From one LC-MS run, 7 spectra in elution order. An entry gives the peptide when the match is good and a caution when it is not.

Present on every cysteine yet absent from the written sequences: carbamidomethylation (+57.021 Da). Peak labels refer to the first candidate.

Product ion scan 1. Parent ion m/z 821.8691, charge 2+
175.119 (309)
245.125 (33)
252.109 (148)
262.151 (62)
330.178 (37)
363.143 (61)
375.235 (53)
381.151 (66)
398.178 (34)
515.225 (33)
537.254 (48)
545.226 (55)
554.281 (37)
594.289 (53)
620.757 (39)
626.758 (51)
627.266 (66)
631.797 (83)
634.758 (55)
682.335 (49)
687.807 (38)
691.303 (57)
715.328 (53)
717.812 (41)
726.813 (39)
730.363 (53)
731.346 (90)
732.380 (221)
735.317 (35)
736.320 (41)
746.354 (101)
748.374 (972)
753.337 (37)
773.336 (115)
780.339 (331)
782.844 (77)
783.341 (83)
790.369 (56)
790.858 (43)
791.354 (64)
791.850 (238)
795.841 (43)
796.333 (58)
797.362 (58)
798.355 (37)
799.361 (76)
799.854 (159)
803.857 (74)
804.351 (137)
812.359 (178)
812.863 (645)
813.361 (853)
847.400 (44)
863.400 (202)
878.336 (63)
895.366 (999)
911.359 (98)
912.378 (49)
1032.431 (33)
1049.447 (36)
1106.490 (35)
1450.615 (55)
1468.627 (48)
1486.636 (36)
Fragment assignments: -
Leading candidate: not identified

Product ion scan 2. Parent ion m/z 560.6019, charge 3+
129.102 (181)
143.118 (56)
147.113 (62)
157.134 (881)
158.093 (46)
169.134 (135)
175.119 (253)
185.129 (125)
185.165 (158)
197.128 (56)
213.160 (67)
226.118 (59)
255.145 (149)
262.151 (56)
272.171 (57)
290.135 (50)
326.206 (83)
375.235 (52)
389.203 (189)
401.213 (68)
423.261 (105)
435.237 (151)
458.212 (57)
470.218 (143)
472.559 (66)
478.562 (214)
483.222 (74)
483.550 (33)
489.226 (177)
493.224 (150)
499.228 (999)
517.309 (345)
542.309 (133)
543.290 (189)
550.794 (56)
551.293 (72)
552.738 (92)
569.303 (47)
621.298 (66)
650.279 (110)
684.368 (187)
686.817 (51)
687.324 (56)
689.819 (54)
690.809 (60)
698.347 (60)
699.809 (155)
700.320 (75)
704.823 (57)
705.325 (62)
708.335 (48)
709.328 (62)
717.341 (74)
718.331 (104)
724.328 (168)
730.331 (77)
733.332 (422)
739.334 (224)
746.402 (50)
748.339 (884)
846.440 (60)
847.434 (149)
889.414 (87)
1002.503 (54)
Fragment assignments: {"y3 +PSS": 290.135, "y12(2+)": 650.279, "y13(2+) +V": 699.809, "y14(2+) +P": 748.339, "y14(3+)": 499.228, "b2 +AI": 185.129, "y13-H2O(2+)": 690.809, "y14-H2O(2+)": 739.334, "b13-NH3(2+)": 687.324, "a2": 157.134}
Leading candidate: AIPVSREEKPSSAPSS plus a calcium ion in place of two protons (+37.947 Da), site not determined (tentative)

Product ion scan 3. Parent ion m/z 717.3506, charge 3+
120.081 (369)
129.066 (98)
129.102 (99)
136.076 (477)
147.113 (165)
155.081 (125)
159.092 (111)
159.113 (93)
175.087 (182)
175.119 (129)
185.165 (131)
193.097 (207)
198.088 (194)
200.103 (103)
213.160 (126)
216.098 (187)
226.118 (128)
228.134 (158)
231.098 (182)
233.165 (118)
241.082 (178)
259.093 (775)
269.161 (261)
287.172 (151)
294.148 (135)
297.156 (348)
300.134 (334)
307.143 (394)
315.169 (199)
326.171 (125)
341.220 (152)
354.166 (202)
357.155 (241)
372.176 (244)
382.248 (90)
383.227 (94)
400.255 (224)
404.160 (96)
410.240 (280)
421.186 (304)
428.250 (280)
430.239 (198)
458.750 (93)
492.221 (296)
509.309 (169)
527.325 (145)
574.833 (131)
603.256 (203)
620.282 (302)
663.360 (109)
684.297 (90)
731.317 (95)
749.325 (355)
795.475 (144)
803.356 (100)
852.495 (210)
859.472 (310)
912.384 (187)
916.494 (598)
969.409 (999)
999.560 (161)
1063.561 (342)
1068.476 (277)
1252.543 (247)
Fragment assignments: {"y1 +K": 147.113, "y2 +C": 307.143, "y3 +N": 421.186, "y4 +A": 492.221, "y5 +Q": 620.282, "y6 +E": 749.325, "y7 +Y": 912.384, "y8 +G": 969.409, "y9 +V": 1068.476, "b2 +AG": 129.066, "b3 +S": 216.098, "b4 +V": 315.169, "b5 +L": 428.250, "y1-H2O": 129.102, "y3-NH3": 404.160, "y5-NH3": 603.256, "y6-H2O": 731.317, "y10-H2O": 1252.543, "y14-H2O(2+)": 803.356, "b3-H2O": 198.088, "b4-H2O": 297.156, "b5-H2O": 410.240, "b6-H2O": 509.309, "a4": 287.172, "a5": 400.255, "int GP": 155.081, "int VL-CO": 185.165, "int QA": 200.103, "int VL": 213.160, "int AGP": 226.118, "int VQ": 228.134, "int PW[+15.9949]": 300.134, "int LVQ": 341.220, "int GPW[+15.9949]": 357.155, "imm Y": 136.076, "imm W": 159.092}
Leading candidate: AGSVLVQAGPW[+15.9949]VGYEQANCK (tentative); else AGSVLVQAGP[+15.9949]WVGYEQANCK (speculative)
Localization is not certain.

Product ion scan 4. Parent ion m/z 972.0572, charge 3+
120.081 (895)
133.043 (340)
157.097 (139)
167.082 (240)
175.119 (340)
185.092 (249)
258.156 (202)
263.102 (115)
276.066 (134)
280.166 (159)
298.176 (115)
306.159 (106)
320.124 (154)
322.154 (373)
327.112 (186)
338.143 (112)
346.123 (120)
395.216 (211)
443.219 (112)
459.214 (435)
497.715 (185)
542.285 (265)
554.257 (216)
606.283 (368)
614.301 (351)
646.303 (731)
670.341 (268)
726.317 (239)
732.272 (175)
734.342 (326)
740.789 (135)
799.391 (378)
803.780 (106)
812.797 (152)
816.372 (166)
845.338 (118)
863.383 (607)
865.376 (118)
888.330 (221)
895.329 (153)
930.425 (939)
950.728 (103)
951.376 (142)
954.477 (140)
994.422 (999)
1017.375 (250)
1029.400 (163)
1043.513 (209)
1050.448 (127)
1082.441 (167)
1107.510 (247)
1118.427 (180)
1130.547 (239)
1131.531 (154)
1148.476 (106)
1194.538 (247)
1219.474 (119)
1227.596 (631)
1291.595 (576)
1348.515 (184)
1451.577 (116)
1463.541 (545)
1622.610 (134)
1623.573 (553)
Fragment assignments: {"y1 +R": 175.119, "y2 +M[+15.9949]": 322.154, "y3 +H": 459.214, "y4 +F": 606.283, "y5 +Q": 734.342, "y6 +E": 863.383, "y7 +M": 994.422, "y7(2+)": 497.715, "y8 +I": 1107.510, "y8(2+)": 554.257, "y9 +S": 1194.538, "y10 +P": 1291.595, "y10(2+)": 646.303, "y11(2+) +C": 726.317, "y17(2+)": 1082.441, "b3 +GDF": 320.124, "b8": 888.330, "b9 +E": 1017.375, "b10 +T": 1118.427, "b11 +T": 1219.474, "b12 +E": 1348.515, "b13 +D": 1463.541, "b13(2+)": 732.272, "b14 +C": 1623.573, "y2-CH4SO": 258.156, "y3-CH4SO": 395.216, "y4-CH4SO": 542.285, "y5-CH4SO": 670.341, "y6-CH4SO": 799.391, "y7-CH4SO": 930.425, "y8-CH4SO": 1043.513, "y9-CH4SO": 1130.547, "y10-CH4SO": 1227.596, "y10-CH4SO(2+)": 614.301, "y17-CH4SO(2+)": 1050.448, "b14-NH3(2+)": 803.780, "b16-H2O(2+)": 895.329, "parent-CH4SO(3+)": 950.728, "int PS-CO": 157.097, "int PS-H2O": 167.082, "int PS": 185.092, "int DF": 263.102, "int DC": 276.066, "int PSI-H2O": 280.166, "int PSI": 298.176, "int TED": 346.123, "imm F": 120.081, "imm C(cam)": 133.043}
Leading candidate: GDFN[+0.9840]GQMHETTEDCPSIMEQFHM[+15.9949]R (fair); else GDFN[+0.9840]GQMHETTEDCPSIMEQFH[+15.9949]MR (speculative); else GDFNGQ[+0.9840]MHETTEDCPSIMEQFHM[+15.9949]R (speculative)
Localization is not certain.

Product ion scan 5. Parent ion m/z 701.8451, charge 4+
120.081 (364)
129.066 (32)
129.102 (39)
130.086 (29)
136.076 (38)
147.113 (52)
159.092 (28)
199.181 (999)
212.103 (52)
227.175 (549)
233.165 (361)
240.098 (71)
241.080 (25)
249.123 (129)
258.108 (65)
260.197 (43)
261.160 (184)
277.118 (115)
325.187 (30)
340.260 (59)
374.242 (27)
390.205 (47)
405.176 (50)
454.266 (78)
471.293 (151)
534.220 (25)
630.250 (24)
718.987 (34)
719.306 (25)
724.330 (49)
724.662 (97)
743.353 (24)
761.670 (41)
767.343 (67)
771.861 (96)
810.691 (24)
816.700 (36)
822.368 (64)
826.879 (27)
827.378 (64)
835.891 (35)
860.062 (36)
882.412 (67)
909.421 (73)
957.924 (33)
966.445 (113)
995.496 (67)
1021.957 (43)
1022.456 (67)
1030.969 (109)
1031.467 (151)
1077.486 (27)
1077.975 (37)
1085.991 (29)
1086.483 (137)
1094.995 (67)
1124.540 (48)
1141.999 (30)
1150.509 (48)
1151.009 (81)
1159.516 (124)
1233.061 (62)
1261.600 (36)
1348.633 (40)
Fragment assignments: -
Leading candidate: unidentified

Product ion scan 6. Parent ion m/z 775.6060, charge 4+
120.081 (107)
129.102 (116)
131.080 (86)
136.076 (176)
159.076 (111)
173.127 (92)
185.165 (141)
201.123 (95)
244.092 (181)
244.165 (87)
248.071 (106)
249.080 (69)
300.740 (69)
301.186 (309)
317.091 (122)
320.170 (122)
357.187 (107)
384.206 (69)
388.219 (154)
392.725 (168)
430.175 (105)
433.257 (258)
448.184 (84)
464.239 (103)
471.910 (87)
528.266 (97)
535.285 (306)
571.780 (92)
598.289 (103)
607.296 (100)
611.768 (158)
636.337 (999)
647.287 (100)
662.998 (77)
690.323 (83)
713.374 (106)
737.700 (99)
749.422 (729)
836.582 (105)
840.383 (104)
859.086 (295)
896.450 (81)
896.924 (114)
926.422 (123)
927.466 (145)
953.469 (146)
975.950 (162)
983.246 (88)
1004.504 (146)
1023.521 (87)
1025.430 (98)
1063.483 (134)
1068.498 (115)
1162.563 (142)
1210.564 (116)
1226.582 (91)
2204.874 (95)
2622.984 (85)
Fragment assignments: {"y2 +PK": 244.165, "y3 +G": 301.186, "y4 +S": 388.219, "y5 +F": 535.285, "y6 +T": 636.337, "y7 +L": 749.422, "y8 +M[+15.9949]": 896.450, "y9 +G": 953.469, "y10 +D": 1068.498, "y12 +SA": 1226.582, "b2 +YR": 320.170, "b3 +L": 433.257, "b8": 1025.430, "y1-H2O": 129.102, "y10-CH4SO": 1004.504, "y12-CH4SO": 1162.563, "b6-H3PO4": 713.374, "b6-H3PO4(2+)": 357.187, "b8-H3PO4": 927.466, "b8-H3PO4(2+)": 464.239, "b9-H3PO4(2+)": 528.266, "b10-H3PO4(2+)": 571.780, "b10-H2O(2+)": 611.768, "b11-H3PO4(2+)": 607.296, "b11-H2O(2+)": 647.287, "int SA-CO": 131.080, "int SA": 159.076, "int LS-CO": 173.127, "int LS": 201.123, "int DQ": 244.092, "int SC": 248.071, "int LSCS": 448.184, "imm F": 120.081, "imm Y": 136.076}
Leading candidate: YRLPS[+79.9663]NVDQSALSCSLSADGM[+15.9949]LTFSGPK as its M+2 isotope (firm)
Calculated monoisotopic mass: 3096.3934 Da; Share of listed intensity explained: 69%

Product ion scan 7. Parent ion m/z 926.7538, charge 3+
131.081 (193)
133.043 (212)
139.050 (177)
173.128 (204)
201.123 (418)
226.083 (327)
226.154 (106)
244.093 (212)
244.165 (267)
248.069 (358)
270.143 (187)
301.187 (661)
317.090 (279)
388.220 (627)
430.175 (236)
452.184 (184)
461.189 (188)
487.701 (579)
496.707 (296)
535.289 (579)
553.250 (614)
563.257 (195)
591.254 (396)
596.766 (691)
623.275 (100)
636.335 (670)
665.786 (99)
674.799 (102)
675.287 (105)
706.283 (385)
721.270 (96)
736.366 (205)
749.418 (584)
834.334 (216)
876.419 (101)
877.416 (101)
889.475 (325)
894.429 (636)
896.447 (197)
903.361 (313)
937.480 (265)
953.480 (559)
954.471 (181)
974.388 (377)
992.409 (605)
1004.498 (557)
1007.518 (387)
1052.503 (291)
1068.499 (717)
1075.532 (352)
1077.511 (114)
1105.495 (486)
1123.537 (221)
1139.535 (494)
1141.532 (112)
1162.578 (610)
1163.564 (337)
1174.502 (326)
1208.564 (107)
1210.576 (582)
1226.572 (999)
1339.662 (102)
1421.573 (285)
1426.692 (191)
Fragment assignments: {"y2 +PK": 244.165, "y3 +G": 301.187, "y4 +S": 388.220, "y5 +F": 535.289, "y6 +T": 636.335, "y7 +L": 749.418, "y8 +M[+15.9949]": 896.447, "y9 +G": 953.480, "y10 +D": 1068.499, "y11 +A": 1139.535, "y12 +S": 1226.572, "y13 +L": 1339.662, "y14 +S": 1426.692, "b5": 591.254, "b6 +D": 706.283, "b7 +Q": 834.334, "b9 +SA": 992.409, "b10 +L": 1105.495, "y2-H2O": 226.154, "y9-CH4SO": 889.475, "y10-CH4SO": 1004.498, "y12-CH4SO": 1162.578, "y12-H2O": 1208.564, "b7-H3PO4": 736.366, "b8-H2O": 903.361, "b9-H3PO4": 894.429, "b9-H2O": 974.388, "b10-H3PO4": 1007.518, "b11-H2O": 1174.502, "b13-H2O": 1421.573, "a5": 563.257, "int LS-CO": 173.128, "int LS": 201.123, "int DQ": 244.093, "int SC": 248.069, "imm C(cam)": 133.043}
Leading candidate: LPS[+79.9663]NVDQSALSCSLSADGM[+15.9949]LTFSGPK (good)
Calculated monoisotopic mass: 2777.2289 Da; Mass error: +3.8 ppm; Share of listed intensity explained: 67%

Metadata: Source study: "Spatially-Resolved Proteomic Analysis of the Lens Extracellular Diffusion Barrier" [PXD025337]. Source organism: Bos taurus. Conditions of this sample: material: lens cortex (laser capture microdissected). Proteolysis: trypsin. For these measurements the instrument was Q Exactive Plus and fragmentation was done by HCD.